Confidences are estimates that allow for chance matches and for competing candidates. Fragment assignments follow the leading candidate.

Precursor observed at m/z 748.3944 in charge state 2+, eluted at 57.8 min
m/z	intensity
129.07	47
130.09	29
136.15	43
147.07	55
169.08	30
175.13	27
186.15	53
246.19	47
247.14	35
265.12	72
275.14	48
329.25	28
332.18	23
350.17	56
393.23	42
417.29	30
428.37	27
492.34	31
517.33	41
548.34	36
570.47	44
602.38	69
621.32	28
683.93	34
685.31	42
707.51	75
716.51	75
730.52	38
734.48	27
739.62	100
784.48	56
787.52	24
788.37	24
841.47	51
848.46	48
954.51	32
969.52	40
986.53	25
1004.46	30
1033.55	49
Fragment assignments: 147.07 (y1); 246.19 (y2); 393.23 (y3); 492.34 (y4); 621.32 (y5); 734.48 (y6); 848.46 (y7); 1033.55 (y8); 517.33 (y8 2+); 602.38 (y10 2+); 683.93 (y11 2+); 350.17 (b3); 1004.46 (b8); 129.07 (y1-H2O); 275.14 (b2-H2O); 332.18 (b3-H2O); 986.53 (b8-H2O); 265.12 (a2); 739.62 (parent-H2O 2+); 136.15 (imm Y)
Shortlist:
* EYGIK(cam)NLEVM(ox)VK	strong
Modifications: carbamidomethylation on K5 and oxidation on M10; Formula: C66H110N16O21S; Monoisotopic mass: 1494.7752 Da; Backbone bonds with an ion: 11 of 11; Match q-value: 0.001; Measured neutral mass: 1494.774 Da

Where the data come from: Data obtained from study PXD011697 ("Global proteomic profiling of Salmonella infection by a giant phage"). Sample conditions: organism: Salmonella enterica serovar Typhimurium; material: cells; medium: M9CA medium with glucose. Protein cleavage by trypsin. The spectra were recorded on Orbitrap Fusion Lumos. Fragment tolerance: 0.5 m/z.